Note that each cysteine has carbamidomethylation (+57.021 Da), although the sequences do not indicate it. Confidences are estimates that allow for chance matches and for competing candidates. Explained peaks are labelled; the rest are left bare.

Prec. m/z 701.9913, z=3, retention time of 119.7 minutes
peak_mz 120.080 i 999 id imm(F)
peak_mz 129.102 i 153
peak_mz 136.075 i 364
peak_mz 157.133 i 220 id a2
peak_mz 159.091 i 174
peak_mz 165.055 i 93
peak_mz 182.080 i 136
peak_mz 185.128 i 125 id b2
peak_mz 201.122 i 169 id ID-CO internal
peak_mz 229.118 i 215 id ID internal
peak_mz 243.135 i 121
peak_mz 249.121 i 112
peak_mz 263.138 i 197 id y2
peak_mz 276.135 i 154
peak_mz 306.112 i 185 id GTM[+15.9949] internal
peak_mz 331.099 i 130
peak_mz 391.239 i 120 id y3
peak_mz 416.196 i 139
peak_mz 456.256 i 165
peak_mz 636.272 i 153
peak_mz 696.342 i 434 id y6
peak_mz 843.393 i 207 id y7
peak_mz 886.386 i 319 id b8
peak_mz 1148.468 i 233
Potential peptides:
- AIDNDEVEVEFFGTM[+15.9949]KPF [highly likely]
Mods: oxidation on M15; Formula: C95H138N20O32S; Monoisotopic mass: 2102.9507 Da; Mass error: +0.7 ppm; Cleavages seen: 6 of 17; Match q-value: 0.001; Termini: one end was not made by the enzyme; Residues whose order the peaks leave open: A1-I2, D3-E8, V9-F11, G13-M15, P17-F18

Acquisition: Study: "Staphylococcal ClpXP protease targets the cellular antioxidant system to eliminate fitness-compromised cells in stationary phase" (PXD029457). The material is from Staphylococcus aureus. The study asks how Staphylococcus aureus maintains population fitness in stationary phase after growth with excess glucose, proposing that acetate-induced protein damage triggers ClpXP-dependent cell death by degrading antioxidant capacity. Proteomes of a clpP mutant and wild type were compared in stationary phase, with three biological replicates per group. The proteins had been digested by trypsin. Recorded on Orbitrap Fusion Lumos.